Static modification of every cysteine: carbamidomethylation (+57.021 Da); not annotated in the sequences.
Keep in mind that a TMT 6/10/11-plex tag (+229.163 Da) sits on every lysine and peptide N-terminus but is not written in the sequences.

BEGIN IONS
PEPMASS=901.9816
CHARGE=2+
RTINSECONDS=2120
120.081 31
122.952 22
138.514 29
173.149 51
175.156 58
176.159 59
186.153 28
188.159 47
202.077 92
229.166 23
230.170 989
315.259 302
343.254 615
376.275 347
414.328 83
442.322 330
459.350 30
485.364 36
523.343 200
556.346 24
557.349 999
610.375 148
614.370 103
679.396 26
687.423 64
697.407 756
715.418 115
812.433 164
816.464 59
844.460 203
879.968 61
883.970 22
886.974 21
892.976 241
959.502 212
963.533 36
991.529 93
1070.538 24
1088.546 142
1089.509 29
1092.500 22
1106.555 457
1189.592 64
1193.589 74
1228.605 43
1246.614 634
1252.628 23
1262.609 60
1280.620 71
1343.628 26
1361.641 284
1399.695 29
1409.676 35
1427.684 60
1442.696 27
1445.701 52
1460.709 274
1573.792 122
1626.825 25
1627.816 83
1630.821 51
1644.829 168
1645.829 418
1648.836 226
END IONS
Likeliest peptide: LVDGTEFDSSFK (99%)
PTMs: only the fixed ones; Chemical formula: C76[13C]8H129N15[15N]2O26; Calculated mass: 1801.9504 Da; Mass error: -1.0 ppm; Bonds covered: 11 of 11; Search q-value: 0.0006; Precursor neutral mass: 1801.949 Da; Order not shown by the fragments: none
Peaks accounted for: imm. F = 120.081 | intact tag = 230.170 | a1 = 315.259 | b1 = 343.254 | y1 = 376.275 | a2 = 414.328 | b2 = 442.322 | y2 = 523.343 | b3 = 557.349 | y3 = 610.375 | b4 = 614.370 | y4-H2O = 679.396 | a5 = 687.423 | y4 = 697.407 | b5 = 715.418 | y5 = 812.433 | a6 = 816.464 | b6 = 844.460 | parent-H2O 2+ = 892.976 | y6 = 959.502 | a7 = 963.533 | b7 = 991.529 | y7-H2O = 1070.538 | y7 = 1088.546 | b8 = 1106.555 | y8 = 1189.592 | b9 = 1193.589 | y9-H2O = 1228.605 | y9 = 1246.614 | a10 = 1252.628 | b10-H2O = 1262.609 | b10 = 1280.620 | y10-H2O = 1343.628 | y10 = 1361.641 | a11 = 1399.695 | b11-H2O = 1409.676 | b11 = 1427.684 | y11-H2O = 1442.696 | y11 = 1460.709

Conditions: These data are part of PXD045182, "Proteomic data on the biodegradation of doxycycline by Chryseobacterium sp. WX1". Species of origin: Chryseobacterium sp. P567. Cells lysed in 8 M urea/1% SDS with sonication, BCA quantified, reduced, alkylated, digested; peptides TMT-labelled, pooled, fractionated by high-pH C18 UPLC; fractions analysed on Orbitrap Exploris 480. Experimental condition: strain: WX1; material: cells; time: 24 h; medium: doxycycline degradation medium. Enzyme: trypsin. Instrument and fragmentation method: Orbitrap Exploris 480, HCD.